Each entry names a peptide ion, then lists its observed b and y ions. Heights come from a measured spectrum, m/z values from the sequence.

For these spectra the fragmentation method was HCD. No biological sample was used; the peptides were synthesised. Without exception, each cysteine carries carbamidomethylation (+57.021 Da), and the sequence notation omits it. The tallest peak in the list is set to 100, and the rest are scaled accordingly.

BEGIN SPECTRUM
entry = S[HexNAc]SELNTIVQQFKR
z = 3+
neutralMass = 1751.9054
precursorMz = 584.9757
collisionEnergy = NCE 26
Mass|I|ion
1375.769|6.0|y11
1246.727|14.0|y10
1133.643|33.0|y9
1019.600|31.0|y8
918.552|27.0|y7
805.468|77.0|y6
731.904|21.0|y12++
706.399|30.0|y5
688.388|100.0|y11++
623.867|58.0|y10++
578.341|17.0|y4
567.325|42.0|y9++
510.303|5.0|y8++
450.282|7.0|y3
303.214|6.0|y2
175.119|22.0|y1
END SPECTRUM

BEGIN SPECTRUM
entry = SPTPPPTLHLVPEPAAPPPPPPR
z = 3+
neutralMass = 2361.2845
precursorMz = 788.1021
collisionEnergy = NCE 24
Mass|I|ion
1605.864|15.0|b16
1534.826|2.0|b15
1366.737|6.0|b13
1321.726|6.0|y13
1222.658|19.0|y12
1140.641|26.0|b11
1125.605|2.0|y11
1089.607|4.0|y21++
1041.573|2.0|b10
1039.083|27.0|y20++
996.562|13.0|y10
990.557|6.0|y19++
928.489|2.0|b9
899.510|3.0|y9
851.962|3.0|b17++
828.473|8.0|y8
803.435|26.0|b16++
786.438|1.0|y15++
767.917|4.0|b15++
757.436|66.0|y7
732.398|3.0|b14++
683.872|5.0|b13++
678.346|2.0|b7
661.367|12.0|y13++
660.383|21.0|y6
611.833|26.0|y12++
570.824|15.0|b11++
563.330|7.0|y5
521.290|7.0|b10++
498.785|24.0|y10++
464.748|1.0|b9++
414.740|6.0|y8++
383.193|1.0|b4
379.221|100.0|y7++
330.695|5.0|y6++
286.140|7.0|b3
282.169|7.0|y5++
272.172|1.0|y2
185.092|8.0|b2
END SPECTRUM

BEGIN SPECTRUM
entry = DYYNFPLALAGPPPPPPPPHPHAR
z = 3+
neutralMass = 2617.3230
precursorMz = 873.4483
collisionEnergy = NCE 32
Mass|I|ion
1521.807|13.0|y15
1450.770|26.0|y14
1393.749|31.0|y13
1296.696|50.0|y12
1225.589|6.0|b11
1199.643|68.0|y11
1102.590|67.0|y10
1097.530|3.0|b9
1089.092|5.0|y21++
1032.071|7.0|y20++
1005.538|61.0|y9
984.446|9.0|b8
958.536|59.0|y19++
908.485|45.0|y8
853.468|7.0|y17++
817.949|10.0|y16++
811.432|33.0|y7
761.407|12.0|y15++
725.889|15.0|y14++
714.379|12.0|y6
703.272|41.0|b5
697.378|78.0|y13++
648.852|70.0|y12++
600.325|100.0|y11++
556.204|20.0|b4
551.799|78.0|y10++
503.272|64.0|y9++
480.268|31.0|y4
454.746|34.0|y8++
442.161|34.0|b3
406.220|17.0|y7++
357.693|4.0|y6++
309.167|3.0|y5++
279.098|74.0|b2
246.156|3.0|y2
175.119|14.0|y1
END SPECTRUM

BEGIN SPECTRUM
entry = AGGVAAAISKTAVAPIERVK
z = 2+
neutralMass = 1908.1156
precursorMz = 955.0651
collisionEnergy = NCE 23
Mass|I|ion
1507.848|6.5|b17
1482.900|6.5|y14
1411.863|16.1|y13
1298.779|32.3|y12
1211.747|12.9|y11
1168.668|22.6|b14
1097.631|25.8|b13
1083.652|38.7|y10
998.563|9.7|b12
982.604|16.1|y9
927.526|19.4|b11
911.567|19.4|y8
891.036|100.0|y18++
882.012|38.7|b19++
832.478|12.9|b18++
826.478|9.7|b10
812.991|12.9|y16++
812.499|38.7|y7
777.472|6.5|y15++
741.954|9.7|y14++
741.462|35.5|y6
698.383|12.9|b9
611.351|25.8|b8
498.267|25.8|b7
427.230|9.7|b6
402.282|9.7|y3
356.193|6.5|b5
285.156|6.5|b4
END SPECTRUM

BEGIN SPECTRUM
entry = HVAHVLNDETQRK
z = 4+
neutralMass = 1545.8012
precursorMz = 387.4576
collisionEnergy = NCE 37
Mass|I|ion
1003.517|3.0|y8
890.433|18.0|y7
776.390|18.0|y6
661.363|19.0|y5
657.383|2.0|b6
544.299|29.0|b5
532.320|48.0|y4
502.262|4.0|y8++
445.720|9.0|y7++
445.231|100.0|b4
443.730|18.0|b8++
431.272|38.0|y3
388.698|4.0|y6++
386.217|21.0|b7++
331.185|1.0|y5++
329.195|9.0|b6++
308.172|68.0|b3
303.214|17.0|y2
272.653|32.0|b5++
266.664|9.0|y4++
237.135|62.0|b2
223.119|48.0|b4++
216.140|1.0|y3++
147.113|8.0|y1
END SPECTRUM

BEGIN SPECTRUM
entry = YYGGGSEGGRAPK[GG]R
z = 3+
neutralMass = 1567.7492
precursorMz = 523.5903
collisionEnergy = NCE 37
Mass|I|ion
703.350|26.0|y13++
621.819|100.0|y12++
593.308|9.0|y11++
585.347|3.0|y4
564.797|3.0|y10++
514.310|4.0|y3
492.770|1.0|y8++
428.249|6.0|y7++
327.134|2.0|b2
175.119|5.0|y1
END SPECTRUM

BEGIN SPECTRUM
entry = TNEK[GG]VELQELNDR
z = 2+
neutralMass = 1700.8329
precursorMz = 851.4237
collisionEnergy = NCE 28
Mass|I|ion
1527.729|2.0|b12
1486.750|5.0|y11
1357.707|15.0|y10
1298.659|5.0|b10
1185.575|5.0|b9
1115.569|75.0|y9
1056.532|6.0|b8
1016.501|100.0|y8
928.473|10.0|b7
887.458|42.0|y7
815.389|10.0|b6
800.900|5.0|y12++
774.374|39.0|y6
743.878|22.0|y11++
686.347|24.0|b5
679.357|15.0|y10++
646.315|27.0|y5
587.278|21.0|b4
517.273|16.0|y4
404.189|17.0|y3
345.140|11.0|b3
290.146|6.0|y2
216.098|11.0|b2
175.119|10.0|y1
END SPECTRUM

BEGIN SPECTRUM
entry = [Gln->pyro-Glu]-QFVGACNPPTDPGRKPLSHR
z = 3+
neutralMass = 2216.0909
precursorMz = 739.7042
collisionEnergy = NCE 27
Mass|I|ion
1047.617|5.0|y9
980.003|1.0|y18++
930.468|15.0|y17++
901.958|6.0|y16++
866.439|25.0|y15++
786.424|32.0|y14++
729.402|100.0|y13++
680.876|17.0|y12++
646.265|2.0|b6
632.349|2.0|y11++
609.347|3.0|y5
581.826|2.0|y10++
524.312|79.0|y9++
486.235|20.0|b5
415.198|29.0|b4
358.176|10.0|b3
175.119|3.0|y1
END SPECTRUM

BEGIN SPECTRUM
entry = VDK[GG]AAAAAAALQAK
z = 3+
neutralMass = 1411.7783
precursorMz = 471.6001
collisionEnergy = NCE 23
Mass|I|ion
883.463|7.0|b9
814.478|4.0|y9
812.426|28.0|b8
743.441|15.0|y8
741.389|57.0|b7
672.404|52.0|y7
670.352|37.0|b6
657.362|2.0|y13++
633.844|3.0|b13++
601.367|100.0|y6
599.849|5.0|y12++
599.315|14.0|b5
530.330|81.0|y5
528.278|4.0|b4
477.754|5.0|b10++
459.293|40.0|y4
457.241|4.0|b3
442.235|19.0|b9++
406.717|33.0|b8++
372.224|6.0|y8++
371.198|39.0|b7++
346.208|8.0|y3
336.706|15.0|y7++
335.680|12.0|b6++
301.187|15.0|y6++
300.161|3.0|b5++
265.668|3.0|y5++
218.150|4.0|y2
215.103|5.0|b2
147.113|5.0|y1
END SPECTRUM

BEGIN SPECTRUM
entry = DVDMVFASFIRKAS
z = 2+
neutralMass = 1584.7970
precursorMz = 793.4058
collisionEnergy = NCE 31
Mass|I|ion
1371.709|10.0|y12
1125.641|27.0|y10
1026.573|98.0|y9
879.505|43.0|y8
808.468|30.0|y7
740.884|13.0|b13++
721.436|10.0|y6
686.358|12.0|y12++
628.845|8.0|y11++
574.367|9.0|y5
560.238|24.0|b5
513.790|8.0|y9++
461.170|50.0|b4
330.130|100.0|b3
215.103|16.0|b2
END SPECTRUM

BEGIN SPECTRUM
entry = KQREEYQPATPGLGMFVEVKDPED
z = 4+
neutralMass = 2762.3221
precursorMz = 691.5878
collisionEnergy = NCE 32
Mass|I|ion
1231.607|8.0|b10
1130.559|5.0|b9
1077.510|6.0|y9
1031.507|2.0|b18++
966.985|2.0|b17++
962.469|15.0|b7
930.441|20.0|y8
917.451|20.0|b16++
843.917|56.0|b15++
834.410|5.0|b6
831.373|43.0|y7
778.397|100.0|b14++
749.886|12.0|b13++
702.330|38.0|y6
693.344|39.0|b12++
671.347|4.0|b5
664.833|2.0|b11++
616.307|35.0|b10++
603.262|31.0|y5
565.783|11.0|b9++
539.259|3.0|y9++
530.265|3.0|b8++
519.267|21.0|b14+++
481.738|11.0|b7++
475.167|18.0|y4
465.724|4.0|y8++
417.709|2.0|b6++
411.207|1.0|b10+++
360.140|39.0|y3
263.087|3.0|y2
134.045|20.0|y1
END SPECTRUM